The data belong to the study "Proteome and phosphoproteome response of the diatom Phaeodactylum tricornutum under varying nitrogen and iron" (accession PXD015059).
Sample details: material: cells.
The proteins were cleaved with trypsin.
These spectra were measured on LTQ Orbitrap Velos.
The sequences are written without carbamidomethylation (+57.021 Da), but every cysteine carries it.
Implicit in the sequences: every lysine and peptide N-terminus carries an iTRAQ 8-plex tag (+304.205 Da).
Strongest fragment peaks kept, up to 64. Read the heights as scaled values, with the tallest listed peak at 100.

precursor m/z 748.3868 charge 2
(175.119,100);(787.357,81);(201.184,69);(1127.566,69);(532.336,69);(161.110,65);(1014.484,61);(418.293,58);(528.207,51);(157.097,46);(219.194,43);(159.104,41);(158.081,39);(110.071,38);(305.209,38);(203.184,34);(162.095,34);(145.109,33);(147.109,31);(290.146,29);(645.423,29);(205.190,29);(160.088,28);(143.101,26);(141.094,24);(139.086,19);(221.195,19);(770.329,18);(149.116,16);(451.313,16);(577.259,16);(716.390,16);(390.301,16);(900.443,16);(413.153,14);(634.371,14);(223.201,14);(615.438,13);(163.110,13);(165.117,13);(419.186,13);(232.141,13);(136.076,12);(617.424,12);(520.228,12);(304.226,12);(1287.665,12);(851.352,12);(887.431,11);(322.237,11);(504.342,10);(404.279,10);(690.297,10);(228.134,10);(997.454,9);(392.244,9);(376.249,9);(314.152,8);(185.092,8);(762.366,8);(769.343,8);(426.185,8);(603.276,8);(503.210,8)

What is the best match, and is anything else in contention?
- INIPSM[Oxidation]TEDR: 99%

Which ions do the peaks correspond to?
175.119,y1
787.357,y7-CH4SO
532.336,b2
1014.484,y9-CH4SO
418.293,b1
305.209,whole tag
290.146,y2
645.423,b3
716.390,prec-CH4SO²⁺
390.301,a1
900.443,y8-CH4SO
419.186,y3
617.424,a3
520.228,y4
851.352,y7
504.342,a2
690.297,y6-CH4SO
426.185,y7²⁺
503.210,y4-NH3

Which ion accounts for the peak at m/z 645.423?
m/z 645.423 is due to b3, that is, the first 3 residues (INI), charge 1+.

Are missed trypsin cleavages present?
No missed sites.

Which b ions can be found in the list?
b1, b2 and b3.